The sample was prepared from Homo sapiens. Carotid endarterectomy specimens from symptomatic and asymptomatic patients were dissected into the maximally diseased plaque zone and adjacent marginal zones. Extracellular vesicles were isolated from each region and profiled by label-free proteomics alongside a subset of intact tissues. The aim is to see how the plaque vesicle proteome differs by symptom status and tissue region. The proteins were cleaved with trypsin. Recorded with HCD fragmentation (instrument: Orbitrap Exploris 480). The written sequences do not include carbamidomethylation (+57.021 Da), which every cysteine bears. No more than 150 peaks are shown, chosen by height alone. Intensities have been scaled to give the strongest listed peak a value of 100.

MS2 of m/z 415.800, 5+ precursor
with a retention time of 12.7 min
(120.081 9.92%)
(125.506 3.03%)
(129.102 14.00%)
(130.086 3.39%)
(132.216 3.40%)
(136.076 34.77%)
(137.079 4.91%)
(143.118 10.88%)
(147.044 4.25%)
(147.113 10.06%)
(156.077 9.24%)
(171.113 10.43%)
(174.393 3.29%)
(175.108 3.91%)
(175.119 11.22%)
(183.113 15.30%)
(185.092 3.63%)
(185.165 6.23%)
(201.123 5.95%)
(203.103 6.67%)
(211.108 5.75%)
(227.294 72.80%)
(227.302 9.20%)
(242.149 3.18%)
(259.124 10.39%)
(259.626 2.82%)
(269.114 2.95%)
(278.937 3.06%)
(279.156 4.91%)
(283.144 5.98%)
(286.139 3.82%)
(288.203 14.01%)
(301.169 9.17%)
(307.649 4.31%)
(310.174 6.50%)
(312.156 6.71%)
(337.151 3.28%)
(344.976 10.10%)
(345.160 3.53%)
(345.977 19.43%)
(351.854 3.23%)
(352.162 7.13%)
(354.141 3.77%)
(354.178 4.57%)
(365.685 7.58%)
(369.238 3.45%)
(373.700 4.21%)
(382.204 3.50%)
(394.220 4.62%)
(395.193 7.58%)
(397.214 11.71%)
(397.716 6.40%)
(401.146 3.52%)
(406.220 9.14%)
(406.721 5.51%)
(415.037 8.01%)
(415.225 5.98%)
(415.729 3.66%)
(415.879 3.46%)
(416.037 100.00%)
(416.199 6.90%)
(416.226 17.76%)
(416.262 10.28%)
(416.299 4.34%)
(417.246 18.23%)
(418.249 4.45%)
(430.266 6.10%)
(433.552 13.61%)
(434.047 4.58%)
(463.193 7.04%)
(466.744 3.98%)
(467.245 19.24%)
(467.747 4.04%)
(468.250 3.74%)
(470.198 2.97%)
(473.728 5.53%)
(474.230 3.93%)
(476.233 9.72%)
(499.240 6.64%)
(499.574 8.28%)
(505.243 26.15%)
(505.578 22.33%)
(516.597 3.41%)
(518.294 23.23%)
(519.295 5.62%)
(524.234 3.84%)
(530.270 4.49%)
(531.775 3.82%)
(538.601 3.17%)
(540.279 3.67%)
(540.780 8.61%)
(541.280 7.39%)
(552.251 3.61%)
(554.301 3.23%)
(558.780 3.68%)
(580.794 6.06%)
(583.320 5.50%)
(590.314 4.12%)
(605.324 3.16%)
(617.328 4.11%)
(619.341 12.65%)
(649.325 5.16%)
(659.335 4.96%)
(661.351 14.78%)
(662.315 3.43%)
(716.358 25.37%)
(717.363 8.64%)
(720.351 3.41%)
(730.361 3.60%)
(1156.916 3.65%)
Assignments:
Y immonium: 136.076
Y immonium iso1: 137.079
y1: 156.077
y6++: 345.160
b4: 463.193
y9++: 473.728
y9++ iso1: 474.230
y13+++: 476.233
y14+++: 505.243
y14+++ iso1: 505.578
y10++: 530.270
y5: 552.251
y11++: 580.794
y12++: 649.325
Leading candidate: YGNQVSEHTLGTVHTHSAH, 0.98
Modifications: none
Chemical formula: C88H131N29O30
Monoisotopic mass: 2073.9617 Da
Bonds covered: 10 of 18
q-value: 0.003
Protein: Amine oxidase [copper-containing] 3 (AOC3, Q16853)
Species: Homo sapiens
Measured neutral mass: 2073.964 Da
Termini: one end was not made by the enzyme